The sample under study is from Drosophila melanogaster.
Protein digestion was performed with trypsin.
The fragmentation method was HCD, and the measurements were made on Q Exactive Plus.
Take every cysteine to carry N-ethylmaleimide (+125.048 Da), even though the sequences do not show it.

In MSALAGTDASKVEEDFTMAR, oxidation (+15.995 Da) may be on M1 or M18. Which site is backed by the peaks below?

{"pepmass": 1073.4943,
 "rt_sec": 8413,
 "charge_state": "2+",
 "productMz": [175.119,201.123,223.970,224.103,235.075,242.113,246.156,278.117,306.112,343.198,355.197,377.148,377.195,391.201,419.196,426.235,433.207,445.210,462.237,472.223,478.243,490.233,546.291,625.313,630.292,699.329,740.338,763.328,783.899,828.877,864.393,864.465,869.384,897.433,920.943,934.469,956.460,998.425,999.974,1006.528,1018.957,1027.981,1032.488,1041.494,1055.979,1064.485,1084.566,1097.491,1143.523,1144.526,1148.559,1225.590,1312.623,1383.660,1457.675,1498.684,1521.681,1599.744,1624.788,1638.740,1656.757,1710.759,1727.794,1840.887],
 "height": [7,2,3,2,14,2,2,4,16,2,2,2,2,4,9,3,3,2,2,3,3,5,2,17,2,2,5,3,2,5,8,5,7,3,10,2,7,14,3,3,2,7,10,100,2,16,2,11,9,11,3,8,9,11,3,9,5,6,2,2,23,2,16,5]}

ion(s): b3 at 306.112, y5 at 625.313 and y15 at 1656.757 | fits: M1 | does not fit: M18. Site assignment: M1 (M(ox)SALAGTDASKVEEDFTMAR).

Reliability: 99%
Peaks accounted for: 1041.494 = p-CH4SO 2+, 1656.757 = y15, 625.313 = y5, 306.112 = b3, 1727.794 = y16, 1064.485 = p-H2O 2+, 998.425 = y8, 235.075 = b2, 1097.491 = y9, 1383.660 = y12, 920.943 = y17 2+, 1312.623 = y11, 419.196 = b4, 1498.684 = y13, 1225.590 = y10, 864.393 = y16 2+, 956.460 = y18 2+, 869.384 = y7, 175.119 = y1, 1599.744 = y14, 490.233 = b5, 1521.681 = b15, 1840.887 = y17, 828.877 = y15 2+, 740.338 = y6, 278.117 = a3, 391.201 = a4, 472.223 = b5-H2O, 478.243 = y4, 763.328 = b8, 999.974 = y19 2+, 426.235 = b5-CH4SO, 1148.559 = b12, 1457.675 = b15-CH4SO, 355.197 = b4-CH4SO, 343.198 = internal SALA, 246.156 = y2, 462.237 = a5, 1084.566 = b12-CH4SO, 699.329 = b8-CH4SO, 377.195 = y3, 1710.759 = y16-NH3, 1638.740 = y15-H2O, 630.292 = b7-H2O, 242.113 = b3-CH4SO